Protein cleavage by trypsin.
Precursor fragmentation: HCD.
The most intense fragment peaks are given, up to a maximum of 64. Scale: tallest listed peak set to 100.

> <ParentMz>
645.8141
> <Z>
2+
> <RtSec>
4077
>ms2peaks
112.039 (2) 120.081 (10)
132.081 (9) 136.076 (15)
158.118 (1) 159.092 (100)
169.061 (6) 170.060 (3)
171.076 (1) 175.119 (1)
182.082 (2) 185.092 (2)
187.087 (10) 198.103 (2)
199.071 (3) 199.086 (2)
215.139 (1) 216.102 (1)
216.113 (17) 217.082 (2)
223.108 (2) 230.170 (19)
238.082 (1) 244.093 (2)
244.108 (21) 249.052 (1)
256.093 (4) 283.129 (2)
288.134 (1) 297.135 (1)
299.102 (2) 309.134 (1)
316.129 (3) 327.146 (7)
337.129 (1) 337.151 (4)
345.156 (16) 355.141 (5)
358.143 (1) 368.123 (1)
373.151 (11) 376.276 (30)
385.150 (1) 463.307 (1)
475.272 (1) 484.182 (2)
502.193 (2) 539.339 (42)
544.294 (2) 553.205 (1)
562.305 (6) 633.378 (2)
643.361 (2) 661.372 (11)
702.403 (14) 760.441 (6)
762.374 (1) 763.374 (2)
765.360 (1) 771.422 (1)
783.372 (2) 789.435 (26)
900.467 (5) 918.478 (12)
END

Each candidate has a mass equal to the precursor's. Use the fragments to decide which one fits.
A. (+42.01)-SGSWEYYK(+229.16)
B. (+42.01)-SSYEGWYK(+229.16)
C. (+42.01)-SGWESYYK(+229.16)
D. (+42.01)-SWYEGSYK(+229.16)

Choose C, (+42.01)-SGWESYYK(+229.16). Compare the matched b and y ions: 3 for A, 3 for B, 7 for C and 3 for D.

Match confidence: confident
Marked peaks:
136.076	immonium Y
159.092	immonium W
169.061	b2-H2O
199.071	ES-H2O internal
216.113	GW-CO internal
217.082	ES internal
230.170	tag ion
244.108	GW internal
288.134	WE-CO internal
316.129	WE internal
345.156	a3
355.141	b3-H2O
373.151	b3
376.276	y1
484.182	b4-H2O
502.193	b4
539.339	y2
702.403	y3
771.422	y4-H2O
789.435	y4
900.467	y5-H2O
918.478	y5